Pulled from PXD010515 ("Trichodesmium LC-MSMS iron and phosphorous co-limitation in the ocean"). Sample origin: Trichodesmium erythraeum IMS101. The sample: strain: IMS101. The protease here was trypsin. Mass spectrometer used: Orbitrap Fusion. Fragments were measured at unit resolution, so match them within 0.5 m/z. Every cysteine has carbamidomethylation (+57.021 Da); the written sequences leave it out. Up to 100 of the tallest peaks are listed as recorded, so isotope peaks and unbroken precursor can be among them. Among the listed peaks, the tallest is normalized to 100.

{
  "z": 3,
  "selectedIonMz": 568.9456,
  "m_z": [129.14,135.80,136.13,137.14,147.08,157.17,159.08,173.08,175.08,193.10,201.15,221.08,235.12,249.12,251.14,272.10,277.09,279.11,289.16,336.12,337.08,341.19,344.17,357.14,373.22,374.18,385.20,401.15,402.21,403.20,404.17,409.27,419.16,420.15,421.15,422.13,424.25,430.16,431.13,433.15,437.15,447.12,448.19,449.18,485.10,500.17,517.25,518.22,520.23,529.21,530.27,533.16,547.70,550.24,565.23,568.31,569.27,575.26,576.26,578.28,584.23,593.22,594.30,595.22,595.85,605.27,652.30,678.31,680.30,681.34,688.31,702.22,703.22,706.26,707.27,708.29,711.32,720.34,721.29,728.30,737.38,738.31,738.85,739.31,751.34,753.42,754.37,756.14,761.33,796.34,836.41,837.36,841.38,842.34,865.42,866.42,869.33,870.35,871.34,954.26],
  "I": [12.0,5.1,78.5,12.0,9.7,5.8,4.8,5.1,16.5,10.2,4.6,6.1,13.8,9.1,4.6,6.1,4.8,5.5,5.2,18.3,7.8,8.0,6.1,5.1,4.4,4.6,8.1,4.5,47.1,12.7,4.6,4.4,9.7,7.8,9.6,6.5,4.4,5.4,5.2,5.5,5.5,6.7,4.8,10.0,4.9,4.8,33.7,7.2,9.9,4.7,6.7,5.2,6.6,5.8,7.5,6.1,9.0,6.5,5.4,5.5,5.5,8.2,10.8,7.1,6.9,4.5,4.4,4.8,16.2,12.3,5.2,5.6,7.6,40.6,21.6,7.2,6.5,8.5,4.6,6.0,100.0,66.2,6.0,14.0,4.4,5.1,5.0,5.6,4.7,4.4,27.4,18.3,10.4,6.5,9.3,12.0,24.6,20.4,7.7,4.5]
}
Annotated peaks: Y immonium = 136.13; y1 = 175.08; y2-NH3 = 272.10; y2 = 289.16; b3 = 373.22; y3-NH3 = 385.20; y3 = 402.21; y3 iso1 = 403.20; y7++ = 419.16; b4 = 430.16; y4 = 517.25; y4 iso1 = 518.22; b5-H2O = 575.26; b5 = 593.22; b11++ = 652.30; y5 = 680.30; b6-H2O = 688.31; b6 = 706.26; b6 iso1 = 707.27; y6-NH3 = 720.34; y6-NH3 iso1 = 721.29; y6 = 737.38; y7 = 836.41; y7 iso1 = 837.36; b7 = 869.33
Likeliest peptide: KEN(+0.98)GYLYVGYDLNR (98%)
PTMs: deamidation on N3 | Mass error: -0.3 ppm | Cleavages seen: 11 of 13 | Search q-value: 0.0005 | Organism: Trichodesmium erythraeum | Neutral mass: 1703.815 Da | Residues whose order the peaks leave open: K1-N3